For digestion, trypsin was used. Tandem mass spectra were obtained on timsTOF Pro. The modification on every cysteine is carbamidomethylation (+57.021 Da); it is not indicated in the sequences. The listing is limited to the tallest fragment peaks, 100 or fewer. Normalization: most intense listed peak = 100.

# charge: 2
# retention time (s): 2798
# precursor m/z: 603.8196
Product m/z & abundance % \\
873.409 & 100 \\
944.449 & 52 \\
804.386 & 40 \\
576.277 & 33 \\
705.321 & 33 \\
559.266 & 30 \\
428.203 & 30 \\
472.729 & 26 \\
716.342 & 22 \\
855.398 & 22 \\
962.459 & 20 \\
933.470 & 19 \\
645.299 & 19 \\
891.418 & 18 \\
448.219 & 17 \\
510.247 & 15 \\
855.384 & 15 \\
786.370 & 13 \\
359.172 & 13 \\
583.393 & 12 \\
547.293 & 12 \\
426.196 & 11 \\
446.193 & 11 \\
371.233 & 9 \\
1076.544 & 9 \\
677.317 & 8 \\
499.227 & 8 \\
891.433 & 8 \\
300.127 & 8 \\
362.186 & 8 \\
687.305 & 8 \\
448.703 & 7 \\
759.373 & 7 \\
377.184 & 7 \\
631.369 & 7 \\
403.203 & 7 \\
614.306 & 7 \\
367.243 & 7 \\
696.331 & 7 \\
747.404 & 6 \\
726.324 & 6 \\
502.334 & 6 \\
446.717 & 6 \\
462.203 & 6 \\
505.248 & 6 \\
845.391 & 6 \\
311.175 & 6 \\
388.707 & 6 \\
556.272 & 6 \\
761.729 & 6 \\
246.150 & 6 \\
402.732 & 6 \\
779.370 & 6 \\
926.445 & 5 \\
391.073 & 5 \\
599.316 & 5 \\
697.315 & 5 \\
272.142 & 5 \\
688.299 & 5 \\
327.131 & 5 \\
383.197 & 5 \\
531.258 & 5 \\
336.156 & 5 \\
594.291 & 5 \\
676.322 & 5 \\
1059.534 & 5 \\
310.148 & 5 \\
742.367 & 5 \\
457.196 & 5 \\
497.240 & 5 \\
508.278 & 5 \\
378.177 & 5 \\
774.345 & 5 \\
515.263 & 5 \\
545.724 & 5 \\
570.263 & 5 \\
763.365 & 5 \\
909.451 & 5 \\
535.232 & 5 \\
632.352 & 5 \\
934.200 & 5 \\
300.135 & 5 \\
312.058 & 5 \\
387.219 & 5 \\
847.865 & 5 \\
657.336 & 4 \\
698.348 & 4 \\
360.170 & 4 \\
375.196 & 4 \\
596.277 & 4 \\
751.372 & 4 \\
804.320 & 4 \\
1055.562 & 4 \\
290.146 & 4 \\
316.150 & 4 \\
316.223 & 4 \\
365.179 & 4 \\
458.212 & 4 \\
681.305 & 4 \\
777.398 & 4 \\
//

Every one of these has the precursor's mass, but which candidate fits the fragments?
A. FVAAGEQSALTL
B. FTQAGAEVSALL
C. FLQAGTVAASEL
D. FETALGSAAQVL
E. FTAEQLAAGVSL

Which one? B, FTQAGAEVSALL. The b and y ions that match come to 1 for A, 11 for B, 0 for C, 0 for D and 0 for E.

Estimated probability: 0.99
Interpreted peaks:
internal-EVS 316.150
y3 316.223
b3-H2O 359.172
b3 377.184
b4 448.219
y5 502.334
b5 505.248
b6 576.277
y6 631.369
b7-H2O 687.305
b7-NH3 688.299
b7 705.321
b8-H2O 786.370
b8 804.386
b9-H2O 873.409
b9 891.418
b10-H2O 944.449
b10 962.459